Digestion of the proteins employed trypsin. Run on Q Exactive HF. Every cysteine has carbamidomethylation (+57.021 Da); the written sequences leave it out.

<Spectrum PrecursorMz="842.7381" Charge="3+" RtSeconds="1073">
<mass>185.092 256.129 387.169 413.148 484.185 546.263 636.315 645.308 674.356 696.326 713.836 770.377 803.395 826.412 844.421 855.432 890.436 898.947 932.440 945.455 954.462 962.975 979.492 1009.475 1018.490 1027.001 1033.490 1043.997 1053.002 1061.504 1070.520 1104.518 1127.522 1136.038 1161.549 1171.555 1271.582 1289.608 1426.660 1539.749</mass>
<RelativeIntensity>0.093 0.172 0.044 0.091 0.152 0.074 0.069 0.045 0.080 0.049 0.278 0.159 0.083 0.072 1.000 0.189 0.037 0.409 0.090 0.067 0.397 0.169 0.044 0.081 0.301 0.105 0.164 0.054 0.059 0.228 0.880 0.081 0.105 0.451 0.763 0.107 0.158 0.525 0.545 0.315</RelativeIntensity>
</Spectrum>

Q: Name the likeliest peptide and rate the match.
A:
  [Acetyl]-AAAMSQQSGILHQGATEEKGENAR	firm

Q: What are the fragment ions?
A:
546.263,y5
674.356,y6
803.395,y7
932.440,y8
1033.490,y9
1104.518,y10
1161.549,y11
1289.608,y12
645.308,y12^2
1426.660,y13
713.836,y13^2
1539.749,y14
770.377,y14^2
855.432,y16^2
898.947,y17^2
962.975,y18^2
1027.001,y19^2
1070.520,y20^2
1136.038,y21^2
1171.555,y22^2
185.092,b2
256.129,b3
387.169,b4
890.436,y17-17^2
954.462,y18-17^2
1018.490,y19-17^2
1127.522,y21-17^2

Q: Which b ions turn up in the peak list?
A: b2, b3 and b4.